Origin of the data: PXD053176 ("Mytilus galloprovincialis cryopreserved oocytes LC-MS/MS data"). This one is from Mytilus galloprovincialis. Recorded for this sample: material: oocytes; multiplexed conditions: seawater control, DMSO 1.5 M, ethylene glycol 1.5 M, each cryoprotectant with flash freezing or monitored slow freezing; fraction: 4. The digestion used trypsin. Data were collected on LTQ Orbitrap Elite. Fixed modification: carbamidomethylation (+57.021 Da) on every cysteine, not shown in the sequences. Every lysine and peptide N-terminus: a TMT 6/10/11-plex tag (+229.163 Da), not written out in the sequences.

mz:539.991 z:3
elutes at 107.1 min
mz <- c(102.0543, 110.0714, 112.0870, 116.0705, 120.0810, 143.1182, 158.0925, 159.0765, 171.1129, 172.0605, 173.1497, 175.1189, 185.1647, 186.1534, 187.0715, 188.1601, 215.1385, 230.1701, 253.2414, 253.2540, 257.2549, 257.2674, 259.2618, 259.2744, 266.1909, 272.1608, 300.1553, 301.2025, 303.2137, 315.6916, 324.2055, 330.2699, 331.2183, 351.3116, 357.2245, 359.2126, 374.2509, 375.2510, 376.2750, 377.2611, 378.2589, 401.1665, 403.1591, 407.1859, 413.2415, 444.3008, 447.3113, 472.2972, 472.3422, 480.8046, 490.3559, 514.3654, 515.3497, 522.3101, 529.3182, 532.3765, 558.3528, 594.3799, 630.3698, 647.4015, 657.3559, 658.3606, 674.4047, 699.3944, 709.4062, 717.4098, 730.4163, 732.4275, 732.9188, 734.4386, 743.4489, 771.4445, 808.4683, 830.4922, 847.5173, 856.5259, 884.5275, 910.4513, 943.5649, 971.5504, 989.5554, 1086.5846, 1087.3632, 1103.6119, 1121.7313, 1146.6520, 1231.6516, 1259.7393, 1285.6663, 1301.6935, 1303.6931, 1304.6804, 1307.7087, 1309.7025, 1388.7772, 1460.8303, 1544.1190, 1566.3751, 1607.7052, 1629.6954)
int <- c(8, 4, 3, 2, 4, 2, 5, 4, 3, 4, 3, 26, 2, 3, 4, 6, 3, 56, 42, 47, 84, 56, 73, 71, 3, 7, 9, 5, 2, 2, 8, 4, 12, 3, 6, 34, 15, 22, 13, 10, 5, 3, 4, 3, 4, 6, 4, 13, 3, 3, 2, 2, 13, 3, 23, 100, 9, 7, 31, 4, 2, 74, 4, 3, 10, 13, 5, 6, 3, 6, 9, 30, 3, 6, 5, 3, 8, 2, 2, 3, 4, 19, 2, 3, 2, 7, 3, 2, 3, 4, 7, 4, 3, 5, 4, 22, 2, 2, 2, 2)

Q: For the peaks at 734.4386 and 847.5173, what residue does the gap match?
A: The step is 113.0787; leucine or isoleucine (L/I) has residue mass 113.0841 and matches it.

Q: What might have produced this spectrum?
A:
1. EIGELLSN[Deamidated]KR, 0.99

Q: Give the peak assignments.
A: 532.38 = y2, 658.36 = b4, 230.17 = cleaved tag, 359.21 = b1, 630.37 = a4, 771.44 = b5, 175.12 = y1, 529.32 = b3, 1086.58 = b8, 515.35 = y2-17, 472.30 = b2, 717.41 = y4-17, 331.22 = a1, 300.16 = int. IGE, 743.45 = a5, 324.21 = y3^2, 884.53 = b6, 102.05 = imm. E, 734.44 = y4, 444.30 = a2, 830.49 = y5-17, 847.52 = y5, 158.09 = y1-17, 647.40 = y3, 413.24 = int. IGEL, 480.80 = y6^2, 971.55 = b7, 112.09 = imm. R-17, 315.69 = y3-17^2, 943.56 = a7, 514.37 = y2-18, 1259.74 = y9

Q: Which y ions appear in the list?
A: y1, y2, y3, y4, y5, y6 and y9.

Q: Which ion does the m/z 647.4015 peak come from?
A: m/z 647.4015 is due to y3, that is, the last 3 residues (NKR), charge 1+.

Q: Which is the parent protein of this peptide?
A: Uncharacterized protein (MGAL_10B050894, A0A8B6H2S7), residues 77 to 86.

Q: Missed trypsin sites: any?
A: Cleavage did not occur after K9; the total is 1.